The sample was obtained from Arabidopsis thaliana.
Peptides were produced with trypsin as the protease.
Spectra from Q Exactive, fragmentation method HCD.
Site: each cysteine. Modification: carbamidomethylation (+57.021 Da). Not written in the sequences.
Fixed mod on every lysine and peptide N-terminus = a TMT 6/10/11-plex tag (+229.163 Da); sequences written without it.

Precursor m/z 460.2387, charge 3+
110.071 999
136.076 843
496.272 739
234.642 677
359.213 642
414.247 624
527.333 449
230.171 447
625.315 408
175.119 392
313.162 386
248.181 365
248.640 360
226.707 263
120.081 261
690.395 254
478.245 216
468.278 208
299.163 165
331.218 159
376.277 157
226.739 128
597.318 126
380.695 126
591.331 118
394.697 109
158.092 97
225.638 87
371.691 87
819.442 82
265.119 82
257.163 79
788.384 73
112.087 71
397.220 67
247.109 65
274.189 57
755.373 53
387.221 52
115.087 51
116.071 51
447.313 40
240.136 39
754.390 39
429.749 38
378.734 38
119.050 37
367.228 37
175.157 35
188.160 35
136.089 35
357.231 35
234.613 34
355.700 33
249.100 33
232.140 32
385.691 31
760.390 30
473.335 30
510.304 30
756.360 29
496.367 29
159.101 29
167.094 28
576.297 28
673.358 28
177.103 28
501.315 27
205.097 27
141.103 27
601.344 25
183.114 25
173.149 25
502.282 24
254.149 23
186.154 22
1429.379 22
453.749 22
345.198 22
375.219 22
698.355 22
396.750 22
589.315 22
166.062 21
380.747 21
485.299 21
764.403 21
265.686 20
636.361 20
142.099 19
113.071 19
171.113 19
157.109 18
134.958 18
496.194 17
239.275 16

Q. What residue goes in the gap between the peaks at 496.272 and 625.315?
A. Delta = 129.043; match: glutamate (E) (residue mass 129.043).

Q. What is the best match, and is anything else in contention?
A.
- EHEYIGM(ox)VR (good)

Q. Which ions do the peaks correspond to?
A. imm H = 110.071, imm R-NH3 = 112.087, imm Y = 136.076, y1-H2O = 157.109, y1-NH3 = 158.092, internal IG = 171.113, y1 = 175.119, cleaved tag = 230.171, internal M(ox)V = 247.109, b2++ = 248.640, y2-NH3 = 257.163, y2 = 274.189, b3++ = 313.162, a1 = 331.218, y3-CH4SO = 357.231, b1 = 359.213, b4-H2O++ = 385.691, b4++ = 394.697, y4-CH4SO = 414.247, a2 = 468.278, y4 = 478.245, b2 = 496.272, y5-CH4SO = 527.333, y5 = 591.331, a3 = 597.318, b3 = 625.315, y6-CH4SO = 690.395, y6 = 754.390, a4 = 760.390, b4 = 788.384, y7-CH4SO = 819.442

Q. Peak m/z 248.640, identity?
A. The peak at m/z 248.640 is the ion b2++, which here means the first 2 residues (EH), charge 2+.

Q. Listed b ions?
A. b1, b2, b3 and b4.

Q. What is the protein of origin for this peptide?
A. Geranylgeranyl diphosphate reductase, chloroplastic (CHLP, Q9CA67), residues 138 to 146.